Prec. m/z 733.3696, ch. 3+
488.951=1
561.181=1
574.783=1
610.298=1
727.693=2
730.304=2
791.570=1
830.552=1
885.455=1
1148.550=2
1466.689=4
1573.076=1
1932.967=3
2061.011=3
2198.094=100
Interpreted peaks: y10 = 1148.550, y10^2+ = 574.783, y16^2+ = 885.455, y17 +Y = 1932.967, y18 +Q = 2061.011, parent-NH3^3+ = 727.693, parent = 2198.094
Sequence: HQYSVKLGHPDTLNQGEFK
How sure: 0.60

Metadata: Sample origin: Homo sapiens. Enzyme: trypsin. Recorded with CID fragmentation (instrument: timsTOF Pro).